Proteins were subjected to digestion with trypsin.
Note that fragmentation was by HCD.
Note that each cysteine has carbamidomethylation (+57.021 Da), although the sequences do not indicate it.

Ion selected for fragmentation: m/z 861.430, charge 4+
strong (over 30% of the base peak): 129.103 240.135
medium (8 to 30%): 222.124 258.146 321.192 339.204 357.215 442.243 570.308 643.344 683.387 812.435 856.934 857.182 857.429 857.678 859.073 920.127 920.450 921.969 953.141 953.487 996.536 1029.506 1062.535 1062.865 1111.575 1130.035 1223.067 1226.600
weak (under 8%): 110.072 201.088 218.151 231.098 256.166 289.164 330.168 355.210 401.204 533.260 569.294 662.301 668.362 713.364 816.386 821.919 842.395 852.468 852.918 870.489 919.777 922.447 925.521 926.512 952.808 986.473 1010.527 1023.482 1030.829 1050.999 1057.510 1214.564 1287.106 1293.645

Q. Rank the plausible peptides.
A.
1) EKVTEVALKGEGTEEAECKKDDALELQSHAK, 99%

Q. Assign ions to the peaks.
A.
110.072,immonium H
129.103,y1-H2O
201.088,EA internal
218.151,y2
231.098,TE internal
240.135,b2-H2O
258.146,b2
330.168,VTE internal
339.204,b3-H2O
355.210,y3
357.215,b3
401.204,TEVA internal
442.243,y4
569.294,b5-H2O
570.308,y5
668.362,b6-H2O
683.387,y6
812.435,y7
816.386,b22+++
821.919,y14++
856.934,parent-H2O++++
857.182,parent-NH3++++
857.429,parent-NH3++++ 13C
857.678,parent-NH3++++ 13C2
870.489,b8
919.777,y25+++
921.969,y16++
925.521,y8
952.808,y26+++
953.141,y26+++ 13C
986.473,y17++
996.536,y9
1029.506,y28+++
1050.999,y18++
1062.535,y29+++
1062.865,y29+++ 13C
1111.575,y10
1130.035,y20++
1214.564,y22-NH3++
1223.067,y22++
1226.600,y11
1287.106,y23++

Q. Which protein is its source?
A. A-kinase anchor protein 12 (AKAP12, Q02952), residues 1297 to 1327.

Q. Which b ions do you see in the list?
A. b2, b3, b8 and b22.

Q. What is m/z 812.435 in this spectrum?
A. At m/z 812.435: y7, corresponding to the last 7 residues (ELQSHAK), charge 1+.

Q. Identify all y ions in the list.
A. y2, y3, y4, y5, y6, y7, y8, y9, y10, y11, y14, y16, y17, y18, y20, y22, y23, y25, y26, y28 and y29.